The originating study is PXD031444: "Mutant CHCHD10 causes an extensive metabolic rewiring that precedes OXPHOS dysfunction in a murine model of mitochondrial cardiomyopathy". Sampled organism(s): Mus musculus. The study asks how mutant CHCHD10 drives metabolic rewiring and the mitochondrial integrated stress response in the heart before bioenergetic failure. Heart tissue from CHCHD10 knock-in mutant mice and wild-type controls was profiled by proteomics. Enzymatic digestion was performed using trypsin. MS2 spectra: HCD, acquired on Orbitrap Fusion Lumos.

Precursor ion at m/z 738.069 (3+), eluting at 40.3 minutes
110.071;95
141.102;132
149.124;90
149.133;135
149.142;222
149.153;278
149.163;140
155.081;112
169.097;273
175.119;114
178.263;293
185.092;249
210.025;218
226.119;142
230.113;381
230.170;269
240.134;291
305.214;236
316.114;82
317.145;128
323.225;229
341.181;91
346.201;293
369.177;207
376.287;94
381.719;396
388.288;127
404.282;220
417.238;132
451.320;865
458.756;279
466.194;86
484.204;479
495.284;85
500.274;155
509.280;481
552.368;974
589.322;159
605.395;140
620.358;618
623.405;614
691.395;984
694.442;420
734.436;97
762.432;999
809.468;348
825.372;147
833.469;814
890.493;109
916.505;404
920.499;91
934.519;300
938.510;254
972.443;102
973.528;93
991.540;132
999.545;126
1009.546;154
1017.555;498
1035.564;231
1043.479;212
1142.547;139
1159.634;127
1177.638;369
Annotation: 451.320 -> y1 +K(+304.21), 552.368 -> y2 +T, 623.405 -> y3 +A, 694.442 -> y4 +A, 809.468 -> y5 +D, 938.510 -> y6 +E, 1009.546 -> y7 +A, 1177.638 -> y9 +PA, 589.322 -> y9^2, 404.282 -> b1 +(+304.21)-V, 620.358 -> b3 +TD, 691.395 -> b4 +A, 762.432 -> b5 +A, 833.469 -> b6 +A, 934.519 -> b7 +T, 1035.564 -> b8 +T, 605.395 -> y3-H2O, 920.499 -> y6-H2O, 991.540 -> y7-H2O, 1159.634 -> y9-H2O, 916.505 -> b7-H2O, 1017.555 -> b8-H2O, 376.287 -> a1, 734.436 -> a5, 141.102 -> int PA-CO, 169.097 -> int PA, 240.134 -> int PAA, 316.114 -> int AED, 341.181 -> int TPAA, 369.177 -> int PAAE, 484.204 -> int PAAED, 305.214 -> intact tag
Peptide candidates:
* (+304.21)-VTDAAATTPAAEDAATK(+304.21) - 99%
Elemental formula: C82[13C]14H160N20[15N]4O34
Calculated mass: 2211.1880 Da
Matched intensity: 66%
Cleavages seen: 14 of 16
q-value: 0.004
From protein: Neuromodulin (Gap43, P06837)
Residues: 165-181
Species: Mus musculus
Order not fixed by the main ion series: T2-D3, P9-A10